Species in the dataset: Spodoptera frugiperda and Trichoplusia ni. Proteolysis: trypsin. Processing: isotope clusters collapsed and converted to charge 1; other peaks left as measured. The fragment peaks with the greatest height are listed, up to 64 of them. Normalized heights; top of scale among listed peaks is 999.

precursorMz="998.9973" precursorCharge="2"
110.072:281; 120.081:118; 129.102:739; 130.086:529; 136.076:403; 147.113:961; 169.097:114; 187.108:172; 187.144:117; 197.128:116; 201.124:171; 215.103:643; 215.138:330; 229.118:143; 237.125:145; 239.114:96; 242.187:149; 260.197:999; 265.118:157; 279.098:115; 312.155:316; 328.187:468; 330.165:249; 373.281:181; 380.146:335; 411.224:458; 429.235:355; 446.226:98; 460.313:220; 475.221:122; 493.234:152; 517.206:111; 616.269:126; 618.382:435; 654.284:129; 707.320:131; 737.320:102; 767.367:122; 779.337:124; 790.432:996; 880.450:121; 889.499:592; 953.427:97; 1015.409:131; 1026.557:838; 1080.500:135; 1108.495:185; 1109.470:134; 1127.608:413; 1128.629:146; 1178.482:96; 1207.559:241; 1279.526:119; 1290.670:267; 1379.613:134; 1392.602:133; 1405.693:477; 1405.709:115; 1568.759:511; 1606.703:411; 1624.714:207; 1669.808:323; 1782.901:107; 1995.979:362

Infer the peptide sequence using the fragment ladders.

A precursor at m/z 998.9973 with charge 2+ means a neutral mass of 1995.980 Da.

y series, read from the C-terminus, starting from water plus a proton (19.018):
y1 147.113: +128.095 = K
y2 260.197: +113.084 = L/I
y3 373.281: +113.084 = L/I
y4 460.313: +87.032 = S
y6 618.382: +158.069 = a gap that fits A + S, or G + T (order open)
y8 790.432: +172.050 = a gap that fits D + G (order open)
y9 889.499: +99.067 = V
y10 1026.557: +137.058 = H
y11 1127.608: +101.051 = T
y12 1290.670: +163.062 = Y
y13 1405.693: +115.023 = D
y14 1568.759: +163.066 = Y
y15 1669.808: +101.049 = T
y16 1782.901: +113.093 = L/I
Intact peptide (MH+) less the final y ion: 214.09 = a gap that fits D + V (order open)

b ladder (N-terminus first), start = proton (1.007):
b2 215.103: +214.096 = a gap that fits D + V (order open)
b3 328.187: +113.084 = L/I
b4 429.235: +101.048 = T
b6 707.320: +278.085 = a gap that fits D + Y, or M + M(+15.99) (order open)
b? 1108.495: +401.175 = residues not identified by this step
b? 1207.559: +99.064 = V
b? 1379.613: +172.054 = a gap that fits D + G (order open)
b? 1624.714: +245.101 = a gap that fits M + N (order open)
End of the b ladder to MH+ - H2O: 354.26 = residues not identified by this step

The steps fix [214.096]LTYDYTHV[172.054][158.069]SLLK, where a mass stands for residues that they leave open. Any L could be I.

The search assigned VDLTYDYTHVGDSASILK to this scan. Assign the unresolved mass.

214.096 = VD (calculated 214.095)
172.054 = GD (calculated 172.048)
158.069 = SA (calculated 158.069)
The peptide's calculated mass is 1995.979 Da.

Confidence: high, 99%
Assigned peaks:
110.072,H immonium
129.102,y1-H2O
130.086,y1-NH3
136.076,Y immonium
147.113,y1
187.108,a2
187.144,LT-CO internal
197.128,LT-H2O internal
201.124,SI internal
215.103,b2
215.138,LT internal
229.118,DL internal
237.125,TY-CO internal
239.114,TH internal
242.187,y2-H2O
260.197,y2
265.118,TY internal
279.098,YD internal
312.155,DLT-H2O internal
328.187,b3
330.165,DLT internal
373.281,y3
380.146,TYD internal
411.224,b4-H2O
429.235,b4
460.313,y4
517.206,DYTH internal
618.382,y6
707.320,b6
790.432,y8
889.499,y9
953.427,b8-H2O
1026.557,y10
1080.500,a9
1108.495,b9
1127.608,y11
1207.559,b10
1290.670,y12
1379.613,b12
1405.693,y13
1568.759,y14
1606.703,b15-H2O
1624.714,b15
1669.808,y15
1782.901,y16